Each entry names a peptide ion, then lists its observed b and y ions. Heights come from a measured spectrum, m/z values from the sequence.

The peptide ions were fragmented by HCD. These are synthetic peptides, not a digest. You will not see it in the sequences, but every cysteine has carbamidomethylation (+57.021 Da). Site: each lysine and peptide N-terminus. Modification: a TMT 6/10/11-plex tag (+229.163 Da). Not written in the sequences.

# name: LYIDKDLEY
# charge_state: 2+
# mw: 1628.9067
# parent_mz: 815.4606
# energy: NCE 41
peak_mz|RelativeIntensity|label
182.081|2|y1
343.254|100|b1
506.318|93|b2
546.347|4|b5(2+)
603.860|74|b6(2+)
619.402|28|b3
660.402|5|b7(2+)
724.924|6|b8(2+)
734.429|84|b4
896.493|32|y5
1011.520|13|y6
1124.604|11|y7
1206.714|1|b6
1287.667|11|y8

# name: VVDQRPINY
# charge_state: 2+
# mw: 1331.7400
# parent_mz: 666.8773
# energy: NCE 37
peak_mz|RelativeIntensity|label
182.081|2|y1
296.124|8|y2
329.239|23|b1
414.250|10|b5(2+)
428.307|16|b2
506.261|9|y4
519.319|3|b7(2+)
543.334|92|b3
576.340|6|b8(2+)
662.362|4|y5
671.393|9|b4
790.421|100|y6
827.494|2|b5
905.448|6|y7
1004.516|13|y8

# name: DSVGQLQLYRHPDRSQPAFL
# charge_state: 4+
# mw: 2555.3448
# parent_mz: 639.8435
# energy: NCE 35
peak_mz|RelativeIntensity|label
132.102|53|y1
279.170|50|y2
345.197|26|b1
432.229|40|b2
447.260|6|y4
531.298|51|b3
575.319|3|y5
580.307|3|b13(3+)
588.319|40|b4
632.341|9|b14(3+)
661.352|19|b15(3+)
662.351|3|y6
695.388|38|b10(2+)
704.038|66|b16(3+)
716.378|65|b5
736.389|19|b17(3+)
743.881|10|y12(2+)
760.068|100|b18(3+)
763.917|16|b11(2+)
800.423|72|y13(2+)
809.091|28|b19(3+)
818.452|6|y7
829.462|12|b6
864.452|24|y14(2+)
869.957|15|b13(2+)
920.995|12|y15(2+)
957.520|4|b7
1030.532|4|y9

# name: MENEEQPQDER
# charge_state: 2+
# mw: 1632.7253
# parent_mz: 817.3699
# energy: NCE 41
peak_mz|RelativeIntensity|label
175.119|44|y1
304.162|100|y2
361.211|20|b1
419.188|5|y3
490.253|21|b2
547.247|2|y4
604.296|18|b3
644.300|18|y5
733.339|29|b4
772.358|7|y6
862.381|34|b5
901.401|8|y7
990.440|19|b6
1030.444|4|y8
1144.487|7|y9
1273.529|4|y10
1330.578|4|b9

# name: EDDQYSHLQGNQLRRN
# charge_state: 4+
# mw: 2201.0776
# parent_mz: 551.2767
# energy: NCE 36
peak_mz|RelativeIntensity|label
133.061|7|y1
289.162|2|y2
359.213|8|b1
412.562|30|y10(3+)
429.239|13|y7(2+)
441.573|14|y11(3+)
474.240|28|b2
493.268|55|y8(2+)
495.927|6|y12(3+)
549.810|100|y9(2+)
552.743|13|b7(2+)
589.267|100|b3
609.285|5|b8(2+)
618.339|71|y10(2+)
661.855|73|y11(2+)
673.315|3|b9(2+)
701.825|2|b10(2+)
717.325|97|b4
743.387|24|y12(2+)
758.847|3|b11(2+)
864.930|2|y14(2+)
880.389|20|b5
922.443|3|y15(2+)
967.421|22|b6

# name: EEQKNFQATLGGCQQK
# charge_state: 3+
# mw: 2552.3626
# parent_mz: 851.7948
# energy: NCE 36
peak_mz|RelativeIntensity|label
359.213|20|b1
376.276|52|y1
396.715|2|y4(2+)
453.737|1|y6(2+)
487.290|15|b4(2+)
488.255|20|b2
504.334|34|y2
510.279|3|y7(2+)
544.311|32|b5(2+)
560.803|1|y8(2+)
616.314|9|b3
617.845|37|b6(2+)
632.393|20|y3
681.875|97|b7(2+)
717.393|66|b8(2+)
767.917|65|b9(2+)
792.424|14|y4
824.459|23|b10(2+)
849.445|30|y5
852.970|18|b11(2+)
881.480|9|b12(2+)
906.466|100|y6
961.496|7|b13(2+)
969.535|5|y13(2+)
973.572|6|b4
1019.551|36|y7
1025.525|10|b14(2+)
1033.564|7|y14(2+)
1087.615|10|b5
1089.554|7|b15(2+)
1098.086|7|y15(2+)
1120.598|35|y8
1191.635|45|y9
1234.683|7|b6
1319.694|10|y10
1362.742|11|b7
1433.779|7|b8
1466.762|6|y11
1534.827|5|b9
1580.805|4|y12
1647.911|2|b10
1704.932|2|b11
1761.954|1|b12

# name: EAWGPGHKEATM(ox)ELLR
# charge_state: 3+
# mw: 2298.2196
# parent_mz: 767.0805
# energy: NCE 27
peak_mz|RelativeIntensity|label
175.119|100|y1
288.203|8|y2
359.213|79|b1
401.287|38|y3
430.250|67|b2
482.746|4|b7(2+)
616.329|46|b3
661.375|33|b8(2+)
668.379|4|y9(2+)
673.351|54|b4
725.896|33|b9(2+)
736.908|4|y10(2+)
811.938|12|b11(2+)
813.945|8|y12(2+)
827.425|25|b6
842.456|8|y13(2+)
849.450|8|y7
935.496|8|y14(2+)
949.977|8|b13(2+)
964.484|21|b7
971.014|8|y15(2+)
978.492|8|y8
1006.519|8|b14(2+)
1063.061|12|b15(2+)

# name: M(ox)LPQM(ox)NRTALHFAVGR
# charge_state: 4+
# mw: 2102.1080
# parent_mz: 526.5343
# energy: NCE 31
peak_mz|RelativeIntensity|label
175.119|6|y1
232.140|5|y2
275.161|8|y5(2+)
331.209|24|y3
343.690|28|y6(2+)
377.206|3|b1
400.232|2|y7(2+)
402.246|71|y4
486.275|3|y9(2+)
518.941|23|b11(3+)
538.616|4|y14(3+)
549.314|100|y5
567.964|5|b12(3+)
576.310|2|y15(3+)
591.643|5|b13(3+)
617.318|2|b8(2+)
621.347|12|y11(2+)
652.836|24|b9(2+)
686.373|10|y6
694.864|3|y12(2+)
709.378|98|b10(2+)
715.401|2|b4
777.908|18|b11(2+)
807.420|3|y14(2+)